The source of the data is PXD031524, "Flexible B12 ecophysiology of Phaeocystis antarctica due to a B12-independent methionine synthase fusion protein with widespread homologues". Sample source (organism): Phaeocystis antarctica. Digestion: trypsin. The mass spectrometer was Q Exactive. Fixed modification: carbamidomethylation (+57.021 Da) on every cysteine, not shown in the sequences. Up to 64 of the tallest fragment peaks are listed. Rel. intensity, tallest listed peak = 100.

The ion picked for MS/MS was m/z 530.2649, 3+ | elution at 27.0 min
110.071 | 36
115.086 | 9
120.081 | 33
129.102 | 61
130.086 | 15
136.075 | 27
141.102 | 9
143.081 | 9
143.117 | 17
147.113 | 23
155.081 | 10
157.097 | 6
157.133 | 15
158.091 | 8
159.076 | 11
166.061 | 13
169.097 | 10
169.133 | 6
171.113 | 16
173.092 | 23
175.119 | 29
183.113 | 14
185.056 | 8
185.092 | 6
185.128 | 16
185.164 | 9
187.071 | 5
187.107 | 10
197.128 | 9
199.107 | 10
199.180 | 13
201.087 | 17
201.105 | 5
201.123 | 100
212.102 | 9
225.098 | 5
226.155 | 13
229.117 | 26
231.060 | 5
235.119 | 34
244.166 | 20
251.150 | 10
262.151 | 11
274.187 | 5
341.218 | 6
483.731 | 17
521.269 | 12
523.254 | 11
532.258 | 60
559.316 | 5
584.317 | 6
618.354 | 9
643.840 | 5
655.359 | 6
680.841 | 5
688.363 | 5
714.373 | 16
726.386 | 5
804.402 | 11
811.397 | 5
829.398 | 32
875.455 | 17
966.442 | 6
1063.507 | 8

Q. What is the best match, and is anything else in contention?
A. DITPVPHN[Deamidated]GCRPPK - fairly high

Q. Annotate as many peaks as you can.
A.
147.113 y1+
244.166 y2+
341.218 y3+
171.113 y3++
714.373 y6+
829.398 y7+
483.731 y8++
1063.507 y9+
532.258 y9++
680.841 y12++
229.117 b2+
129.102 y1-H2O+
130.086 y1-NH3+
226.155 y2-H2O+
201.123 a2+
110.071 H immonium

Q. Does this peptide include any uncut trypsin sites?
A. Zero missed sites.

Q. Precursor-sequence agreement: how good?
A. The calculated m/z equals 530.2682; accordingly, the error equals -6.2 ppm.